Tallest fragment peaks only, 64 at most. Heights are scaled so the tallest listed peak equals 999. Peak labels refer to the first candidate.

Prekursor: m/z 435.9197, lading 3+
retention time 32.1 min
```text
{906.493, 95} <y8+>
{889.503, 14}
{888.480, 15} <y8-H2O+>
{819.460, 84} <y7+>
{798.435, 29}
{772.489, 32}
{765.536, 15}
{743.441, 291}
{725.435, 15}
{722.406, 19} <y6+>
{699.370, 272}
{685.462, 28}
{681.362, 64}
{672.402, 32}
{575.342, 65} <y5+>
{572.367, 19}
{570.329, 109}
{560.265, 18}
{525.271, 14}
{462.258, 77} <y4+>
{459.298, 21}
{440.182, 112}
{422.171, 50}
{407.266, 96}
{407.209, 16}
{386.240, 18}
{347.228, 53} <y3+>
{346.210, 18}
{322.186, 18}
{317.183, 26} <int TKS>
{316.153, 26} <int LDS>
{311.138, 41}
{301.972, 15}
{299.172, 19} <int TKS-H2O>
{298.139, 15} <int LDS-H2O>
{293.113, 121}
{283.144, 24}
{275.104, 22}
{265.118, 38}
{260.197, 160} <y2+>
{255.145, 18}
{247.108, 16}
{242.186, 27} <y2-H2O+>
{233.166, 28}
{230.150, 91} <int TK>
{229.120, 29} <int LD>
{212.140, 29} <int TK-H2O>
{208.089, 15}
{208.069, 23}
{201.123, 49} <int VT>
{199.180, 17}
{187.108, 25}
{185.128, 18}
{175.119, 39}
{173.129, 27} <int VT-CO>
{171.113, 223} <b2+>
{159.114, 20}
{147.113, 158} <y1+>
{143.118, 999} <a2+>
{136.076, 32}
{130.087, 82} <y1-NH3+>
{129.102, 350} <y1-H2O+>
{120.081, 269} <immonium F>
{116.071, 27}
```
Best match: AVTKSPFLDSLK
Confidence in the match: confident
Other candidates: none
Modified residues: none
Formula: C60H100N14O18
Intensity explained: 62%
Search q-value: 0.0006
Stretches of unproven order: A1-V2, T3-K4

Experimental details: Digest: trypsin. Precursors were fragmented using HCD; instrument: Q Exactive.